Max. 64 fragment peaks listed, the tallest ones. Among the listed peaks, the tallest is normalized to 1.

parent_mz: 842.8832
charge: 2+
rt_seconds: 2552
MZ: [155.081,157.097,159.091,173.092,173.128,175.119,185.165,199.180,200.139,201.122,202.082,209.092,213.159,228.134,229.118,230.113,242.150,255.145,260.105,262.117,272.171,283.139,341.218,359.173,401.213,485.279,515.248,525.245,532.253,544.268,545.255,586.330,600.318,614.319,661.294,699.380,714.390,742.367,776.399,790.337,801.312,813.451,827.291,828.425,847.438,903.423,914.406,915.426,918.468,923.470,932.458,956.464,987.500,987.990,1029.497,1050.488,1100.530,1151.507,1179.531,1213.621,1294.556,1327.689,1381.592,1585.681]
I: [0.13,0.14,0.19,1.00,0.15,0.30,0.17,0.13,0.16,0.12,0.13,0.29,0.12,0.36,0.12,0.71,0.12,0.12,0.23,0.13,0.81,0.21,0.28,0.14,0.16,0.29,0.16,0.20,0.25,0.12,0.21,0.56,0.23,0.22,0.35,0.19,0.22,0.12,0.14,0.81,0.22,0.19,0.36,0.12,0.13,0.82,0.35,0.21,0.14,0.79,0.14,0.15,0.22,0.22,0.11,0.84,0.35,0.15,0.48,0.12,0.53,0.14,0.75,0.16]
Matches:
1. VGFSDEFLEEMEPR (99%)
Modifications: none | Monoisotopic mass: 1683.7450 Da | Intensity explained: 36% | Bond coverage: 13 of 13 | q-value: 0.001 | Precursor neutral mass: 1683.752 Da | Residues the ladder does not order: none
Identified fragments:
m/z 175.119: y1
m/z 272.171: y2
m/z 401.213: y3
m/z 532.253: y4
m/z 661.294: y5
m/z 790.337: y6
m/z 903.423: y7
m/z 1050.488: y8
m/z 1179.531: y9
m/z 1294.556: y10
m/z 1381.592: y11
m/z 1585.681: y13
m/z 157.097: b2
m/z 255.145: y2-NH3

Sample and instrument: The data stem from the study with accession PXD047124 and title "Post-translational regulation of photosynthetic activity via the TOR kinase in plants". The specimen is from Nicotiana benthamiana. Sample conditions: material: leaf; treatment: AZD-8055 (TOR inhibitor); dose: 10 µM. The protease here was trypsin. Fragmentation by HCD; spectra measured on Q Exactive.